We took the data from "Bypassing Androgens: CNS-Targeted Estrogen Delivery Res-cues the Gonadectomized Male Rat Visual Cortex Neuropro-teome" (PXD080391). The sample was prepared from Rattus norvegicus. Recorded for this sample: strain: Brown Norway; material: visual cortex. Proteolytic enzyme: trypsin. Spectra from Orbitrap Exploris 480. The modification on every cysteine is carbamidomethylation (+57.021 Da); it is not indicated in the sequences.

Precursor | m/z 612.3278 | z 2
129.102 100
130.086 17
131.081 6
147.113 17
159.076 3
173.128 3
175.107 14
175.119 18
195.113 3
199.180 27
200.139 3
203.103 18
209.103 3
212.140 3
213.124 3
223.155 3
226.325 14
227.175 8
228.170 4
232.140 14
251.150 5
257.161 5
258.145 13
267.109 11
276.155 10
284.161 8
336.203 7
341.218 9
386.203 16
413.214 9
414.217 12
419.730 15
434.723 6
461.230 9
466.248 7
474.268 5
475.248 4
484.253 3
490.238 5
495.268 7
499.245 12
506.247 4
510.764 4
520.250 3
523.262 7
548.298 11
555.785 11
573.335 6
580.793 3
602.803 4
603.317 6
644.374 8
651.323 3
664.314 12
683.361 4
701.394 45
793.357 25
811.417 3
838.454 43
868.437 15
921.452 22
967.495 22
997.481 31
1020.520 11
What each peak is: 175.12 [y1]; 257.16 [b3]; 341.22 [internal-AVAV]; 386.20 [b4]; 419.73 [y8(2+)]; 474.27 [y4]; 475.25 [y9-H2O(2+)]; 484.25 [y9(2+)]; 495.27 [a5]; 523.26 [b5]; 548.30 [y10(2+)]; 573.34 [y5]; 603.32 [precursor-H2O(2+)]; 644.37 [y6]; 651.32 [b7]; 701.39 [y7]; 838.45 [y8]; 967.50 [y9]
What it could be:
1. GAKEHGAVAVER (secure, 99%)
Mods: none; Elemental formula: C51H86N18O17; Mass error: -0.6 ppm; Share of listed intensity explained: 31%; Bonds covered: 8 of 11; Source protein: NSFL1 cofactor p47 (Nsfl1c, O35987); Position in protein: 125-136; Taxon: Rattus norvegicus; Observed mass: 1222.641 Da
Looks chimeric with: TTVKESATEEK, 2+, precursor 611.81. Ions: 147.11 [y1]; 203.10 [b2]; 276.16 [y2]; 506.25 [y4]; 664.31 [y6]; 793.36 [y7]; 921.45 [y8]; 1020.52 [y9]